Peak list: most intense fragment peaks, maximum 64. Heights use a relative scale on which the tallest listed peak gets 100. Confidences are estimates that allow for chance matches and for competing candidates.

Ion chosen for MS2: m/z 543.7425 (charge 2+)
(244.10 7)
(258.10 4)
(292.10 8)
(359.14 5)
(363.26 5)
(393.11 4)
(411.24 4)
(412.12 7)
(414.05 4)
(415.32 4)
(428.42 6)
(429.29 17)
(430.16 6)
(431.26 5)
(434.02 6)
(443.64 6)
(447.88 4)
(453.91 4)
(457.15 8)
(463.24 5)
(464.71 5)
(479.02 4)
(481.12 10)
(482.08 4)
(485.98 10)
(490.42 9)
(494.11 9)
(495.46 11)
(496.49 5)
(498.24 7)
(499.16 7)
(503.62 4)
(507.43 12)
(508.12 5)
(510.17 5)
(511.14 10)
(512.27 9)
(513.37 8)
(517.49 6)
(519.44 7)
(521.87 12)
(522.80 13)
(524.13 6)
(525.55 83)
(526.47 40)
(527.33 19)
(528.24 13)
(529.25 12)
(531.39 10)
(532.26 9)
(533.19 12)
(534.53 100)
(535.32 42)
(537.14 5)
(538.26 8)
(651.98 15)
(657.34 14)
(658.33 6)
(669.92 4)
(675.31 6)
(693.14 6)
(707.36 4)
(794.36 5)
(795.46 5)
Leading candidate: EATQEAFM(+31.99)K
How sure: likely, 75%
Close rivals: something unlisted - long shot, 25%
Precursor neutral mass: 1085.470 Da
Explained peaks:
y2-H2O: 292.10
b4-H2O: 412.12
y3: 457.15
y4-NH3: 511.14
prec-H2O^2+: 534.53
y5: 657.34
y5 M+1: 658.33

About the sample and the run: The sample: organism: Homo sapiens; material: carotid artery tissue extracellular vesicles. Digestion: trypsin. The fragmentation method was CID, and the measurements were made on Orbitrap Fusion Lumos. Fragment masses are of low resolution, good to about 0.5 m/z.